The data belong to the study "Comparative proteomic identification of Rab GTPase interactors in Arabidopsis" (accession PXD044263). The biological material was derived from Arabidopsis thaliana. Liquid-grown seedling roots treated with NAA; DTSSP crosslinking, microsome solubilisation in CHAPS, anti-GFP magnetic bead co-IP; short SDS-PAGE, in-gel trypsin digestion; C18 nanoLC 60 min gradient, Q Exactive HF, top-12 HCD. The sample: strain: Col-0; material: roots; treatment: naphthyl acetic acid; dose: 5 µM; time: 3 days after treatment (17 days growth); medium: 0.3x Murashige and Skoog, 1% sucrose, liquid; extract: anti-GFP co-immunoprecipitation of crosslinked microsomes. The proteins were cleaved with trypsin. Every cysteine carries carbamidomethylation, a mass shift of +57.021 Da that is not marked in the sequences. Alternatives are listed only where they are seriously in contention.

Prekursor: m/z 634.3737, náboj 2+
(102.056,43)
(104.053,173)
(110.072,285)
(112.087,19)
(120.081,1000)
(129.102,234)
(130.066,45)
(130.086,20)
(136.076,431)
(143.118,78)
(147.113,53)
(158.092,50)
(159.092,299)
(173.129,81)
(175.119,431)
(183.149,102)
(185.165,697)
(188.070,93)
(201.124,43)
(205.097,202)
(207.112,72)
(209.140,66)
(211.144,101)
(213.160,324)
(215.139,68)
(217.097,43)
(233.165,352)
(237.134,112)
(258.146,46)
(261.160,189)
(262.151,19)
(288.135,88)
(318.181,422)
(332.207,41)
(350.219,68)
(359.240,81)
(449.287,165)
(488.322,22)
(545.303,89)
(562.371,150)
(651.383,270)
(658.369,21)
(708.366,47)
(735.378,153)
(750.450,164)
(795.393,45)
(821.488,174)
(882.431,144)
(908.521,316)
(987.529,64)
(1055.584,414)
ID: VLFSAVYLLSR (99%)
Mods: none
Chemical formula: C61H98N14O15
Calculated monoisotopic mass: 1266.7336 Da
Error: -0.6 ppm
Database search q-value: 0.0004
Measured neutral mass: 1266.733 Da
Order not fixed by the main ion series: V1-L2
Fragment annotation: 112.087 imm R-NH3; 120.081 imm F; 136.076 imm Y; 158.092 y1-NH3; 173.129 int. LS-CO; 175.119 y1; 185.165 a2; 201.124 int. LS; 213.160 b2; 233.165 int. LF-CO; 258.146 int. SAV; 261.160 int. LF; 262.151 y2; 488.322 y4; 651.383 y5; 750.450 y6; 821.488 y7; 908.521 y8; 1055.584 y9
Probable co-eluting peptide: HVLVILTDMSSYADALR/3 at m/z 635.34, with 237.134 b2; 350.219 b3; 359.240 y3; 449.287 b4; 545.303 y5; 562.371 b5; 708.366 y6; 882.431 y8